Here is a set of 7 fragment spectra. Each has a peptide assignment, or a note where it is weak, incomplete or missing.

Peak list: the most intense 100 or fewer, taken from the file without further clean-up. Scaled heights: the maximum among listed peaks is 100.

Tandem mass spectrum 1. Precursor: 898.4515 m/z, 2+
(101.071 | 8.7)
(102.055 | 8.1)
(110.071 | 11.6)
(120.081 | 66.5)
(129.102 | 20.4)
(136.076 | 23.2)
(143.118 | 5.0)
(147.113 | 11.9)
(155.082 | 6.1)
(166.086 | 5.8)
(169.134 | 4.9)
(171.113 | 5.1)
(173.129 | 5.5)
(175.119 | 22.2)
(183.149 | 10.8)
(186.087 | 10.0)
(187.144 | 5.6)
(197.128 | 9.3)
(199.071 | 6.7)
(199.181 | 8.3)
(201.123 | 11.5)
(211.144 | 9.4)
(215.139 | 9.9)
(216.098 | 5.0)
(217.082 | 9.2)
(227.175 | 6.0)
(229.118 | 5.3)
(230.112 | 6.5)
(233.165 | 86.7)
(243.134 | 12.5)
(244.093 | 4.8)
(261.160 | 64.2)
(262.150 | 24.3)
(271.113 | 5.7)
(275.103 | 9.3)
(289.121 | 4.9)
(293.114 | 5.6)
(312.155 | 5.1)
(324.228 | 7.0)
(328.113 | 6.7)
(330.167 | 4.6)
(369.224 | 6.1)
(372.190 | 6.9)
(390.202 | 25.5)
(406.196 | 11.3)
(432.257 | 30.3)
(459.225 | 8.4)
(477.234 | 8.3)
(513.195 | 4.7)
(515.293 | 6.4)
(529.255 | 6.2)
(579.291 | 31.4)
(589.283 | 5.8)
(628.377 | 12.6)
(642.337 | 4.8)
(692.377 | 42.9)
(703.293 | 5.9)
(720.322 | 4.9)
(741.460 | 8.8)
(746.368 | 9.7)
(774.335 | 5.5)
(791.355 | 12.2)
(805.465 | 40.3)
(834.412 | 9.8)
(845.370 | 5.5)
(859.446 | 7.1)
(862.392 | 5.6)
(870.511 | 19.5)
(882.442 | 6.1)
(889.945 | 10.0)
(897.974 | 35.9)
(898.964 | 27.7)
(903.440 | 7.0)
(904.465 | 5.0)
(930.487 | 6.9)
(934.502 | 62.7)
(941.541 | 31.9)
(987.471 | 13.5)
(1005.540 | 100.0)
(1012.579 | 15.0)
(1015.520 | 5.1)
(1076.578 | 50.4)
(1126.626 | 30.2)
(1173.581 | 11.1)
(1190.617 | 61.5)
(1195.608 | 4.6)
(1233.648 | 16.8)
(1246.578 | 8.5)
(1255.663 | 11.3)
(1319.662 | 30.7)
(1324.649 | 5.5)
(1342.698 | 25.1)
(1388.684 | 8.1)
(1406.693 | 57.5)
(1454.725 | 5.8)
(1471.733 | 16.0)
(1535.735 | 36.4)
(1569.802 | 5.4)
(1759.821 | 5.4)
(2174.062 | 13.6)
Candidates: {"FLESENAAE(+14.02)VLM(+15.99)GISR": "40%", "other": "60%"}
Observed mass: 1794.888 Da
Fragment matches:
102.055,Imm-E
120.081,Imm-F
143.118,internal GI-CO
171.113,internal GI
173.129,internal IS-CO
175.119,y1
186.087,internal NA
199.071,internal ES-H2O
201.123,internal IS
215.139,internal LE-CO
216.098,internal EN-CO
217.082,internal ES
233.165,a2
243.134,internal LE
244.093,internal EN
261.160,b2
262.150,y2
312.155,internal LES-H2O
330.167,internal LES
372.190,b3-H2O
390.202,b3
432.257,y4
459.225,b4-H2O
477.234,b4
515.293,y5-CH4SO
579.291,y5
628.377,y6-CH4SO
692.377,y6
703.293,b6-NH3
720.322,b6
774.335,b7-NH3
791.355,b7
845.370,b8-NH3
862.392,b8
934.502,y8
941.541,y9-CH4SO
1005.540,y9
1012.579,y10-CH4SO
1076.578,y10
1126.626,y11-CH4SO
1190.617,y11
1255.663,y12-CH4SO
1319.662,y12
1342.698,y13-CH4SO
1388.684,y13-H2O
1406.693,y13
1471.733,y14-CH4SO
1535.735,y14

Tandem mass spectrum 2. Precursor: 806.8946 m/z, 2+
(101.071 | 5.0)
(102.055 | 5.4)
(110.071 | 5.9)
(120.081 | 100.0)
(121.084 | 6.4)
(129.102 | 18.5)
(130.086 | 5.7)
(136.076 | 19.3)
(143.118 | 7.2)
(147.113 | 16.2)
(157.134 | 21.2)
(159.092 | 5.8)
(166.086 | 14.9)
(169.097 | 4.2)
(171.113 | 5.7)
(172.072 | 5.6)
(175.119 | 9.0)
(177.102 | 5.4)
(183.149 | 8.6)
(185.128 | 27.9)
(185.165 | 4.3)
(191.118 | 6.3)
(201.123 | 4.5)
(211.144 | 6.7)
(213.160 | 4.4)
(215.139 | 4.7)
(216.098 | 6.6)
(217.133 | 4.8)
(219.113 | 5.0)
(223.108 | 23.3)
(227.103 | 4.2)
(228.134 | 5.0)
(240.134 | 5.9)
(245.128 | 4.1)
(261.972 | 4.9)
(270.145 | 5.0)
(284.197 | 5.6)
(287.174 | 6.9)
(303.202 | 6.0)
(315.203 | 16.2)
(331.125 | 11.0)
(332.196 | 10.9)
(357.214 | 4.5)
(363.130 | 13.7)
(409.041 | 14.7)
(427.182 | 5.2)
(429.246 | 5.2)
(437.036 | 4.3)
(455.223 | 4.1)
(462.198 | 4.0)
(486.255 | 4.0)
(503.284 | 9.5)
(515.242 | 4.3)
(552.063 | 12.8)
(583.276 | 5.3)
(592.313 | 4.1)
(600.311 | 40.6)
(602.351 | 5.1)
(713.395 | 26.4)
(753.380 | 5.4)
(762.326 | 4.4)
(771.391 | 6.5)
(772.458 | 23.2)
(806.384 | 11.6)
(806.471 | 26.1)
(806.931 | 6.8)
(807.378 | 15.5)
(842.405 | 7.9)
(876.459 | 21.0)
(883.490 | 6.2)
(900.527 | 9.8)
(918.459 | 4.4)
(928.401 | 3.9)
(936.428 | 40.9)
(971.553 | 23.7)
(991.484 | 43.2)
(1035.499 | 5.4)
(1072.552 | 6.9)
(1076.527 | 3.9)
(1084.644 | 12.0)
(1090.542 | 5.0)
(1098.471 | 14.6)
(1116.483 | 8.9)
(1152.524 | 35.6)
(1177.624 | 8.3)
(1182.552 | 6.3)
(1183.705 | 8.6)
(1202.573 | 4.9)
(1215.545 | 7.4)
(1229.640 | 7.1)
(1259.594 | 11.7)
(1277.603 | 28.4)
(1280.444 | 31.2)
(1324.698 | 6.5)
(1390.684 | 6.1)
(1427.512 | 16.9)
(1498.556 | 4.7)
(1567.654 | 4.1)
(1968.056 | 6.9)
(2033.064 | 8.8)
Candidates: {"EKVEDGIFGTSGGIGF": "99%"}
Observed mass: 1611.775 Da
Order not shown by the fragments: E1-V3, D5-I7, G9-T10, S11-G13
Fragment matches:
102.055,a1
120.081,Imm-F
121.084,Imm-F M+1
166.086,y1
223.108,y2
228.134,internal GGI
240.134,b2-H2O
357.214,b3
486.255,b4
583.276,b5-H2O
753.380,b7-H2O
771.391,b7
842.405,y9
918.459,b8
1076.527,b10
1202.573,b12-H2O
1259.594,b13-H2O
1277.603,b13
1390.684,b14

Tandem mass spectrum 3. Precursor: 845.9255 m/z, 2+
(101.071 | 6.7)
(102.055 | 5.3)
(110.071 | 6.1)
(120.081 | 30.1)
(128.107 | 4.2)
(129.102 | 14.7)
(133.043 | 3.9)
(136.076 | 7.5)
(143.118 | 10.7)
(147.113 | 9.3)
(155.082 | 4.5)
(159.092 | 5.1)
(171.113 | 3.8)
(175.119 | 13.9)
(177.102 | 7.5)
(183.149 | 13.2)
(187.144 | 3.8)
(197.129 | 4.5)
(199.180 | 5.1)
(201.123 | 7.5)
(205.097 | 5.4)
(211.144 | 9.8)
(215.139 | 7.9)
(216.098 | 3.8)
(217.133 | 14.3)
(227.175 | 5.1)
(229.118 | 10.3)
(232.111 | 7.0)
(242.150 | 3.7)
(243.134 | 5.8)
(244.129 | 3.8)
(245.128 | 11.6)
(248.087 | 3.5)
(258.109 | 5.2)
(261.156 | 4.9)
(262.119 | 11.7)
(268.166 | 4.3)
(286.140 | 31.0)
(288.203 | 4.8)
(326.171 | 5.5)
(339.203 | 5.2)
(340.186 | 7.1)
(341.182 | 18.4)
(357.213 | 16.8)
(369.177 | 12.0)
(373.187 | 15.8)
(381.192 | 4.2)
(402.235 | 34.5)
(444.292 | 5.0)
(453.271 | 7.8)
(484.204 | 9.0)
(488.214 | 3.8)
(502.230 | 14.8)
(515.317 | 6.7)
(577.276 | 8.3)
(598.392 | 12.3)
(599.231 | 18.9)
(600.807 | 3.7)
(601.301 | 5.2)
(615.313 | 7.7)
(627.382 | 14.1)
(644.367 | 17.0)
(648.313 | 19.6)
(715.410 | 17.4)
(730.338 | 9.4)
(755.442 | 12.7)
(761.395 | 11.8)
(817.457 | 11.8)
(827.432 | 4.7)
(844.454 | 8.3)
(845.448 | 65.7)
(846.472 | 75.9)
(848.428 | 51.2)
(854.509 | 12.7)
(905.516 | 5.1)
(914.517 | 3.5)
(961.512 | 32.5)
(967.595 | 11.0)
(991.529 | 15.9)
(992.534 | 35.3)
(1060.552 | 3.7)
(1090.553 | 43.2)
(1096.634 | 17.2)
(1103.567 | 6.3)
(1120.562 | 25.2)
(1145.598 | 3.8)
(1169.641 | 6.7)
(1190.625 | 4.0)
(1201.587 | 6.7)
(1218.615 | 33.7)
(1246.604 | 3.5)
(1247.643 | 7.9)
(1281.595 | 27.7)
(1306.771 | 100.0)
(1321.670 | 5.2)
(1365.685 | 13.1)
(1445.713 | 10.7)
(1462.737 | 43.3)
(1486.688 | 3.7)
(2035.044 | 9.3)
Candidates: unassigned
Observed mass: 1689.836 Da

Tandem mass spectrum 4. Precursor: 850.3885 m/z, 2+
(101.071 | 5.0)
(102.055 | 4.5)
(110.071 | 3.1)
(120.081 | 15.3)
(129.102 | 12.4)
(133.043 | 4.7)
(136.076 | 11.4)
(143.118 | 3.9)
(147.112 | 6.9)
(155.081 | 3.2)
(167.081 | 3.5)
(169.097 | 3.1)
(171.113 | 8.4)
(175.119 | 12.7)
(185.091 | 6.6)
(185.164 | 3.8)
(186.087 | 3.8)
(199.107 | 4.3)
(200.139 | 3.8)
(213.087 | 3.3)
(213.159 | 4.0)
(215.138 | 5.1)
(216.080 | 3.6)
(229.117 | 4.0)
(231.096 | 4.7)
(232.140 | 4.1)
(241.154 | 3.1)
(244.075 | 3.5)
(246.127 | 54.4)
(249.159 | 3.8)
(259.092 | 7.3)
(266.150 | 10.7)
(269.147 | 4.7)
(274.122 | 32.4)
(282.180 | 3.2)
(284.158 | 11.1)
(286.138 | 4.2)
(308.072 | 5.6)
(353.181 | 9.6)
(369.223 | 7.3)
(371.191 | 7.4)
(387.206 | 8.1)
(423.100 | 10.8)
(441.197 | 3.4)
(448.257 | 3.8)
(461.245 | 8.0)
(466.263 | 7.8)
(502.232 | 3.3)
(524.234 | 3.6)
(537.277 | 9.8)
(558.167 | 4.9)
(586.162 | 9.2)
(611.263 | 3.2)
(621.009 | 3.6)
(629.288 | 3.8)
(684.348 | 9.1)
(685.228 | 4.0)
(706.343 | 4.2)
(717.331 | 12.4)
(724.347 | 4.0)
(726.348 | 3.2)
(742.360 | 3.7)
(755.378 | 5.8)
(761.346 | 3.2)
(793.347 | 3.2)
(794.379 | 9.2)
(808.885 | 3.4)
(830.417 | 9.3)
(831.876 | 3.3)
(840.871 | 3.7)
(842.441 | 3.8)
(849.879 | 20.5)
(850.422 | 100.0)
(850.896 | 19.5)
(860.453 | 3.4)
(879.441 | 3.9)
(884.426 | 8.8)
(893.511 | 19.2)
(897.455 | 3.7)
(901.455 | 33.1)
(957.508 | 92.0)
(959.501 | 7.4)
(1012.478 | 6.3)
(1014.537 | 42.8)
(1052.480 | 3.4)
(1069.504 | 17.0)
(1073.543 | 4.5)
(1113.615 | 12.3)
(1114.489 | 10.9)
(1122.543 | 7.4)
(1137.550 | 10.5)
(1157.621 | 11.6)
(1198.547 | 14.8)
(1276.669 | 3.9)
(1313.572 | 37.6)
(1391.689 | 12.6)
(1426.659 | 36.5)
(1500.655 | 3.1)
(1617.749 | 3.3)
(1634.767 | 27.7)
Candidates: {"(+43.01)-MVIDEGQEAFGFTGR": "75%", "other": "25%"}
Observed mass: 1698.762 Da
Fragment matches:
101.071,Imm-Q
102.055,Imm-E
120.081,Imm-F
175.119,y1
232.140,y2
246.127,a2
274.122,b2
387.206,b3
502.232,b4
537.277,y5
684.348,y6
755.378,y7
884.426,y8
1012.478,y9
1052.480,y10-NH3
1069.504,y10
1198.547,y11
1313.572,y12
1426.659,y13

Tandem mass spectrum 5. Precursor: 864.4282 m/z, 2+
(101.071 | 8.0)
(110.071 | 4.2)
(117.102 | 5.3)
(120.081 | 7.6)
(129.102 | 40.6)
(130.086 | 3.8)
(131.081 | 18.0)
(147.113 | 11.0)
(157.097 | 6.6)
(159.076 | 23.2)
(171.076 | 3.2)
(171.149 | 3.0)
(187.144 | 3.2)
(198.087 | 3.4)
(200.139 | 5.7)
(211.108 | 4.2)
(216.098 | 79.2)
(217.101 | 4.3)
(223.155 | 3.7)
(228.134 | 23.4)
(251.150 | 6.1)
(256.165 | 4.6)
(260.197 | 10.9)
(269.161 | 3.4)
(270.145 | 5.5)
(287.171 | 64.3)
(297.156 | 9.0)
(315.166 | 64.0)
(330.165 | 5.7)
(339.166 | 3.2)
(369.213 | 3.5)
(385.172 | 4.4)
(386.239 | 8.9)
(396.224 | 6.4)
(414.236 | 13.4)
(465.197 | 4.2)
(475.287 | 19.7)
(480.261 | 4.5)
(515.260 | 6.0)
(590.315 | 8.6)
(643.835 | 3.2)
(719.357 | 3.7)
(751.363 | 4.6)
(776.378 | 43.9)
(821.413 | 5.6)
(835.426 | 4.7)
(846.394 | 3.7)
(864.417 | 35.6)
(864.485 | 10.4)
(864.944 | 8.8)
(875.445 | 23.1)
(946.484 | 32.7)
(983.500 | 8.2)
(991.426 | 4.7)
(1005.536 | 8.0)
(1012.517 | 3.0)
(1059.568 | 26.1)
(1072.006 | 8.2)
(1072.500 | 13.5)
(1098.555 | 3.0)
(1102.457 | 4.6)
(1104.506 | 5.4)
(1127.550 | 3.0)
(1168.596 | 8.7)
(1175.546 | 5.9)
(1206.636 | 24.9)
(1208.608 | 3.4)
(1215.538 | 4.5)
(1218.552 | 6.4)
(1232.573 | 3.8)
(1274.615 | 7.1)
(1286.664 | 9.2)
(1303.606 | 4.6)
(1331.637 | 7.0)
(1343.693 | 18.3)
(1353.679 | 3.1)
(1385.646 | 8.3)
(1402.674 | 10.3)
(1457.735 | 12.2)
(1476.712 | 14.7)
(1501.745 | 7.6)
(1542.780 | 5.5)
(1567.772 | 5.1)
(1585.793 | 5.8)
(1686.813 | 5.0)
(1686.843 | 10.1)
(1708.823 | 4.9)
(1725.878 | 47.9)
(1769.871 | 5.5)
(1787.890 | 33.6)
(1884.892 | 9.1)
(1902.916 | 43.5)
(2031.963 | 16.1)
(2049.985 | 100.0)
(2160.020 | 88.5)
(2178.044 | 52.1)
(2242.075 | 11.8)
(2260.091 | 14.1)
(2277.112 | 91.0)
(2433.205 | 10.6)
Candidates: {"ASGSANAYAINLENFGK as its M+1 isotope": "30%", "other": "70%"}
Observed mass: 1726.842 Da (M+1 peak)
Fragment matches:
120.081,Imm-F
129.102,y1-H2O
130.086,y1-NH3
131.081,a2
147.113,y1
159.076,b2
198.087,b3-H2O
216.098,b3
217.101,b3 M+1
776.378,y15-NH3 2+
821.413,y7
1005.536,y9
1168.596,y10
1353.679,y12

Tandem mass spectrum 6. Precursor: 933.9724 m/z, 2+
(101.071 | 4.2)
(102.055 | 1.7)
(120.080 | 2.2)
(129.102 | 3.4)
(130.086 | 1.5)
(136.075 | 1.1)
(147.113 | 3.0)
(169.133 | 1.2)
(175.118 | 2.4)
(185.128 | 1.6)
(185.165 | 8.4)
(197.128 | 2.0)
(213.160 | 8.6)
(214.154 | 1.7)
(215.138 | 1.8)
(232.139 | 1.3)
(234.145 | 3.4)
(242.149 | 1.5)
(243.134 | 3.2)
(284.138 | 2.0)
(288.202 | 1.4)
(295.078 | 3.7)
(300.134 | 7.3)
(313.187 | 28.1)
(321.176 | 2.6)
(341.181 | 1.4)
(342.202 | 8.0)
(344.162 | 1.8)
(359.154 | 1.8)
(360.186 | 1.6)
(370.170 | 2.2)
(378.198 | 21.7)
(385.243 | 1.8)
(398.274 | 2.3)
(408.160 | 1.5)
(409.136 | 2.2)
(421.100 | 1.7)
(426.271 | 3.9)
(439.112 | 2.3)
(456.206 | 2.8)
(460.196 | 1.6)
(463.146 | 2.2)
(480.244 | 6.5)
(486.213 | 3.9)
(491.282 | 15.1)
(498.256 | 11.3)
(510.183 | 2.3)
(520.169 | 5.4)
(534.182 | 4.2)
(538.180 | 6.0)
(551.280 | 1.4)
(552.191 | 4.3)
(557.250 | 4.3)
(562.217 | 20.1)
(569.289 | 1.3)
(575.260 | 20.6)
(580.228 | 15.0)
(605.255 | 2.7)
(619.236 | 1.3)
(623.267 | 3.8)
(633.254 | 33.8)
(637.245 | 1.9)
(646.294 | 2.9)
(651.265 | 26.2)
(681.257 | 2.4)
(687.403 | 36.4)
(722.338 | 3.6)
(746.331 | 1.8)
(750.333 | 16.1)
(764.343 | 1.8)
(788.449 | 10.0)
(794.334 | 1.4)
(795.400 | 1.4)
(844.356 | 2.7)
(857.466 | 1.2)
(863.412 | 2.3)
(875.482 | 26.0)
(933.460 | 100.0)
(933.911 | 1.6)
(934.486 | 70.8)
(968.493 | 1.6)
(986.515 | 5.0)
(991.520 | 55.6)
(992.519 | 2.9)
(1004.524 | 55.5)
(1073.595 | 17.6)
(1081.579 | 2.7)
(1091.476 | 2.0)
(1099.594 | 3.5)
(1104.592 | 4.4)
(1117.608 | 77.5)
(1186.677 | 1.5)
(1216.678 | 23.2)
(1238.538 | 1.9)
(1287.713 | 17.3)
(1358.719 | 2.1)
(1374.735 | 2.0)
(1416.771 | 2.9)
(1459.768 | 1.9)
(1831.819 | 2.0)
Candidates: no peptide assigned
Observed mass: 1865.930 Da

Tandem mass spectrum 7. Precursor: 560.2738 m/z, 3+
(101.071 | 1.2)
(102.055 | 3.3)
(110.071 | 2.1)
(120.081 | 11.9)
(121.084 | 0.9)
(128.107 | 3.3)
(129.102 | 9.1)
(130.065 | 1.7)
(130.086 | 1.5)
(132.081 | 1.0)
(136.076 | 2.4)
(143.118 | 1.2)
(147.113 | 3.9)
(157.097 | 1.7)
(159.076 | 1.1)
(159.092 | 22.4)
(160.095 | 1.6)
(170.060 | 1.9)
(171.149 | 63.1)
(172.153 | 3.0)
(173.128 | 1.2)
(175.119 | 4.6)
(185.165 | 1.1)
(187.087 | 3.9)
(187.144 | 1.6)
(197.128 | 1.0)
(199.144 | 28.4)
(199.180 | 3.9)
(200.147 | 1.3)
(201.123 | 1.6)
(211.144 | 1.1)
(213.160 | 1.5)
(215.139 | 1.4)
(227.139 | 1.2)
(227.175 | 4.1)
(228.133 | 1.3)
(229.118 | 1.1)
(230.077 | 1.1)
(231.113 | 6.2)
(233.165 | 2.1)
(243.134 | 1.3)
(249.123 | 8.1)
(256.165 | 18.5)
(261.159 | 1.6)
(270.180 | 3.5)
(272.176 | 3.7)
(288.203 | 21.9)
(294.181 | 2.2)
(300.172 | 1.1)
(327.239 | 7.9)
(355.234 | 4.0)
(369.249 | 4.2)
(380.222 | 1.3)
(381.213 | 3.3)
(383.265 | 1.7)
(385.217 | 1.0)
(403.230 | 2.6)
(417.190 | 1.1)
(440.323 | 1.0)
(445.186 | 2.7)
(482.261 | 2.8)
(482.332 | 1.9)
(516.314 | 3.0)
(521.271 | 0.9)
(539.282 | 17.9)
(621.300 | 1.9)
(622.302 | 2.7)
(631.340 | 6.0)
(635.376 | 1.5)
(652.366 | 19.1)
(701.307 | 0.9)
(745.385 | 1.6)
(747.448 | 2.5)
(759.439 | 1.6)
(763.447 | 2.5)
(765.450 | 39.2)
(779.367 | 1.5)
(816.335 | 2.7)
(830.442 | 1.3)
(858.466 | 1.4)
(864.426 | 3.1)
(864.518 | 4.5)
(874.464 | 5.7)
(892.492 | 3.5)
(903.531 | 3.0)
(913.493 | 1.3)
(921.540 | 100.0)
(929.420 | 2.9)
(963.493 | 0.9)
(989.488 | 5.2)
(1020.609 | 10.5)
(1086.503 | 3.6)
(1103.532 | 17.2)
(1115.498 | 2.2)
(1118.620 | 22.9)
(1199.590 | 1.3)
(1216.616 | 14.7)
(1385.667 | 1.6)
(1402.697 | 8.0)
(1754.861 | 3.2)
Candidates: none found
Observed mass: 1677.800 Da

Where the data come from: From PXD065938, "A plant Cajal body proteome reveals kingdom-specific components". Source species: Nicotiana benthamiana. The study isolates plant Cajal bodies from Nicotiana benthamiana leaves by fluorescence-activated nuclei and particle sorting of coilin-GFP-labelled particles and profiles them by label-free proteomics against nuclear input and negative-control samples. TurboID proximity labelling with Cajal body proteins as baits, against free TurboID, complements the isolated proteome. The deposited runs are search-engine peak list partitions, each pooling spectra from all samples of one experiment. Enzymatic digestion was performed using trypsin. Processing: isotope clusters collapsed and converted to charge 1; other peaks left as measured.